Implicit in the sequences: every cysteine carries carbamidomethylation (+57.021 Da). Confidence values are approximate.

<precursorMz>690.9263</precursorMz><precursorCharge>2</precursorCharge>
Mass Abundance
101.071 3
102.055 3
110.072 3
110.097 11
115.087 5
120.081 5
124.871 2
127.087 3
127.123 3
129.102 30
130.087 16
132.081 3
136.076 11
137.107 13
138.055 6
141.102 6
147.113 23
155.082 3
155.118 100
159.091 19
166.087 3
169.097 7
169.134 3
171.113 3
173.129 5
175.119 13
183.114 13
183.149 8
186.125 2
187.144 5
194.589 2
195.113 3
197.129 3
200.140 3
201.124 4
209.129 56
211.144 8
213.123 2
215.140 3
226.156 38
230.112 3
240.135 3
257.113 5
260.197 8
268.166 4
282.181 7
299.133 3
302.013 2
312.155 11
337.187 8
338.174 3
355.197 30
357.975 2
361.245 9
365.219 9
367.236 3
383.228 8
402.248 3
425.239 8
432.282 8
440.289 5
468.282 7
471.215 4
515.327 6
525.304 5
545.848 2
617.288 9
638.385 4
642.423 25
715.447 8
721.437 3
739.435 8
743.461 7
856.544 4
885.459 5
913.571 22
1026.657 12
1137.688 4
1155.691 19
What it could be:
1. (+26)-AKELGLTPLATIK	likely
Observed mass: 1379.838 Da
Ions assigned: y1 (147.11), y2 (260.20), y3 (361.25), y4 (432.28), y6 (642.42), y7 (743.46), y8 (856.54), y9 (913.57), y10 (1026.66), y11 (1155.69), b2 (226.16), b3 (355.20), b4 (468.28), b5 (525.30), b6 (638.39), b7 (739.44), y1-H2O (129.10), y1-NH3 (130.09), y11-H2O (1137.69), b2-NH3 (209.13), b3-H2O (337.19), b3-NH3 (338.17), a4 (440.29), int(LG) (171.11), int(PL-CO) (183.15), int(LT-CO) (187.14), int(LT-H2O) (197.13), int(PL) (211.14), int(LT) (215.14), int(PLA) (282.18), int(TPLA) (383.23), E immonium (102.06)

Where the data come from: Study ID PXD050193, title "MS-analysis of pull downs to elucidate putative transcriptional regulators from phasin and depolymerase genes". Material from Cupriavidus necator H16 was analysed. Recorded for this sample: strain: Re2058/pCB113 (derived from H16); material: promoter pull-down eluate from crude protein extract; medium: mineral salts medium with canola oil and urea; treatment: promoter DNA pull-down. The digest was prepared with trypsin. MS/MS acquired on Q Exactive HF. These are deconvoluted peaks, so an ion of higher charge, the precursor included, can appear at its 1+ m/z.